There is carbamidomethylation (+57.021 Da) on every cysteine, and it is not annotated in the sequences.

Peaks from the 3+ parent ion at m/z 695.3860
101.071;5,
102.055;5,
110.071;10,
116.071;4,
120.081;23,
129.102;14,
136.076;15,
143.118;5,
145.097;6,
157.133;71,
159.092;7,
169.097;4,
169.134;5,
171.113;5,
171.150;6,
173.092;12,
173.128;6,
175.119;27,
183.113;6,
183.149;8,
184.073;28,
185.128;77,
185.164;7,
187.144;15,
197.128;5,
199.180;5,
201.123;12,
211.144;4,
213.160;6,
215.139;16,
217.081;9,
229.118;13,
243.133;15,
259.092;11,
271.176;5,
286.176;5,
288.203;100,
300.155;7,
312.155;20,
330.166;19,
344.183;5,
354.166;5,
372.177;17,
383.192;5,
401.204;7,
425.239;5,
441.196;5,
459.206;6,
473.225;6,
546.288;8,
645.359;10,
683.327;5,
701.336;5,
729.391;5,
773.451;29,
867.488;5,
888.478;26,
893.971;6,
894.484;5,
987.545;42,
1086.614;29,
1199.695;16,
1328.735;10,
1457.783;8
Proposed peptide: IALDTLEELVVDKVE(me)DLR, 0.60; IALDTLEELVVDKVED(me)LR, 0.30
Protein: T-complex protein 1 subunit theta (NCU07567, Q7S1Y6)
Position in protein: 137-154
Protein's organism: Neurospora crassa
Measured neutral mass: 2083.136 Da
Peak labels (first sequence):
101.071;5 "unassigned",
102.055;5 "E immonium",
110.071;10 "unassigned",
116.071;4 "unassigned",
120.081;23 "unassigned",
129.102;14 "unassigned",
136.076;15 "unassigned",
143.118;5 "unassigned",
145.097;6 "unassigned",
157.133;71 "a2",
159.092;7 "unassigned",
169.097;4 "unassigned",
169.134;5 "unassigned",
171.113;5 "unassigned",
171.150;6 "unassigned",
173.092;12 "unassigned",
173.128;6 "unassigned",
175.119;27 "y1",
183.113;6 "unassigned",
183.149;8 "unassigned",
184.073;28 "unassigned",
185.128;77 "b2",
185.164;7 "int. LV-CO",
187.144;15 "int. TL-CO",
197.128;5 "int. TL-H2O",
199.180;5 "unassigned",
201.123;12 "int. LD-CO",
211.144;4 "unassigned",
213.160;6 "int. LV",
215.139;16 "int. TL",
217.081;9 "int. DT",
229.118;13 "int. LD",
243.133;15 "int. LE",
259.092;11 "int. EE",
271.176;5 "y2-NH3",
286.176;5 "unassigned",
288.203;100 "y2",
300.155;7 "int. ALD",
312.155;20 "int. LDT-H2O",
330.166;19 "int. LDT",
344.183;5 "int. TLE",
354.166;5 "int. LEE-H2O",
372.177;17 "int. LEE",
383.192;5 "unassigned",
401.204;7 "int. ALDT",
425.239;5 "unassigned",
441.196;5 "unassigned",
459.206;6 "int. DTLE",
473.225;6 "int. TLEE",
546.288;8 "y4",
645.359;10 "y5",
683.327;5 "unassigned",
701.336;5 "unassigned",
729.391;5 "y12++",
773.451;29 "y6",
867.488;5 "unassigned",
888.478;26 "y7",
893.971;6 "y15++",
894.484;5 "unassigned",
987.545;42 "y8",
1086.614;29 "y9",
1199.695;16 "y10",
1328.735;10 "y11",
1457.783;8 "y12"

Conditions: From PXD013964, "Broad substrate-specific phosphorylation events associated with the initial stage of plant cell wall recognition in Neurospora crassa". organism=Neurospora crassa. Mycelia lysed, reduced, alkylated, trypsin digested, C18 desalted; 200 µg peptides enriched for phosphopeptides by Fe3+-NTA IMAC; label-free LC-MS/MS on Q Exactive (HF) for global and phospho-proteome. Sample conditions: strain: FGSC 2489; genotype: wild type; medium: Vogel's salts, pre-grown on 2% sucrose; treatment: glucomannodextrins; dose: 2 mM; time: 2 minute. The enzyme used for digestion was trypsin.